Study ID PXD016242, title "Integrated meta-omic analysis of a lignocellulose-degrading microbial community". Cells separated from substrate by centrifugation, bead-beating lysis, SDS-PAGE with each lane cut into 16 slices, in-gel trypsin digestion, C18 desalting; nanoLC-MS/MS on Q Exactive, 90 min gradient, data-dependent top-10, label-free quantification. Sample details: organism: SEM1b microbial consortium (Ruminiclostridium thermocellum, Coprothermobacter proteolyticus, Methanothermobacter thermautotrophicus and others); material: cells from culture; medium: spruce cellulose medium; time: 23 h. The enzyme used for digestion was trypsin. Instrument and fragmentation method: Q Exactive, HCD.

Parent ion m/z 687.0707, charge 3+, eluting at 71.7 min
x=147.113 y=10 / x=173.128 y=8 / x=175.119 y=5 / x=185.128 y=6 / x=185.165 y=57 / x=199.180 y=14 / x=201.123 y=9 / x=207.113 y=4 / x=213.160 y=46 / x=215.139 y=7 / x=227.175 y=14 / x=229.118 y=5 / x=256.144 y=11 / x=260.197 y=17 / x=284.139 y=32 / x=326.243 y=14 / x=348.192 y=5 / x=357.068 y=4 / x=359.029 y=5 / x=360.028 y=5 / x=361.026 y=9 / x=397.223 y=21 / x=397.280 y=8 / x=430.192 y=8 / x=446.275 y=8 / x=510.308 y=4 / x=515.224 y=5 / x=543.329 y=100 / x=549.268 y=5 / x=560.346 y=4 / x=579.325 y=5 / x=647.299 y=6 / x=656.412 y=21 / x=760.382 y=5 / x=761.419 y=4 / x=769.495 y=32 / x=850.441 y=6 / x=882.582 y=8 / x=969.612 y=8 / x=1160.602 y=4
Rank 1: VILAYSGGLDTSIIIPWLK
Confidence in the match: very high, 99%
PTMs: none; Molecular formula: C99H159N21O26; Calculated mass: 2058.1765 Da; Explained intensity: 85%; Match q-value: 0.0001; Organism: Acetivibrio thermocellus; Neutral mass: 2058.190 Da; Order not fixed by the main ion series: V1-I2, S6-G8, L9-T11
Labelled peaks:
m/z 147.113: y1
m/z 173.128: int SI-28
m/z 185.128: int LA
m/z 185.165: a2
m/z 199.180: int IL-28
m/z 201.123: int SI
m/z 213.160: b2
m/z 227.175: int IL
m/z 229.118: int LD
m/z 256.144: int PW-28
m/z 260.197: y2
m/z 284.139: int PW
m/z 326.243: b3
m/z 348.192: int LAY
m/z 397.223: int IPW
m/z 397.280: b4
m/z 446.275: y3
m/z 510.308: int IIPW
m/z 543.329: y4
m/z 560.346: b5
m/z 656.412: y5
m/z 761.419: b8
m/z 769.495: y6
m/z 882.582: y7
m/z 969.612: y8